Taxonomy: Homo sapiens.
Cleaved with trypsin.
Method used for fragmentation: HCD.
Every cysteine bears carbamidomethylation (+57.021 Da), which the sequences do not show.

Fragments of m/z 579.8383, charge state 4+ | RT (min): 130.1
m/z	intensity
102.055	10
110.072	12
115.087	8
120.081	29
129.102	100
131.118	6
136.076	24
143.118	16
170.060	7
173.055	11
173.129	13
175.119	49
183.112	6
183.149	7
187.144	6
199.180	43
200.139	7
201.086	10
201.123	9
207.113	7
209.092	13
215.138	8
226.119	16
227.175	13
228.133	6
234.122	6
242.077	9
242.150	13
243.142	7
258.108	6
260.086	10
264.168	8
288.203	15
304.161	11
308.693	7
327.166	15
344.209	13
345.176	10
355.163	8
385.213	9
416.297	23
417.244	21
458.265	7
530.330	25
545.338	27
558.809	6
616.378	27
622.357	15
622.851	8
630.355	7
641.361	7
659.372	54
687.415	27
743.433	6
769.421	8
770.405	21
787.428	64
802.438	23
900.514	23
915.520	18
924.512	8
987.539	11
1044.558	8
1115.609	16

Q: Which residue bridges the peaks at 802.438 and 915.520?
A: Observed difference: 113.082. Matching residue: leucine or isoleucine (L/I). Residue mass: 113.084.

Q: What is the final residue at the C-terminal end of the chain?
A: That is arginine (R).

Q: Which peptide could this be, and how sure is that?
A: LLNKFDKTIKAELDAAEKLR
Match confidence: confident, 99%

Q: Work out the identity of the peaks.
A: y1 175.119, y2 288.203, y3 416.297, y4 545.338, y6 687.415, y6++ 344.209, y7 802.438, y8 915.520, y8++ 458.265, y9 1044.558, y10 1115.609, y11++ 622.357, y16++ 924.512, y17+++ 659.372, b2 227.175, b5 616.378, b5++ 308.693, y3-NH3++ 200.139, y4-H2O++ 264.168, a2 199.180, internal TI-CO 187.144, internal AE 201.086, internal TI 215.138, internal LN 228.133, internal NK 243.142, internal DAA 258.108, internal DKT-H2O 327.166, internal DKT 345.176, Imm-E 102.055, Imm-F 120.081

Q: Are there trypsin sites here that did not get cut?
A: 4 missed, following K4, K7, K10 and K18.

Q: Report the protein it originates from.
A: Aspartyl/asparaginyl beta-hydroxylase (ASPH, Q12797), residues 333 to 352.

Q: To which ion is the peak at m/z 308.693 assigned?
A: Peak m/z 308.693 -> b5++: the first 5 residues (LLNKF), charge 2+.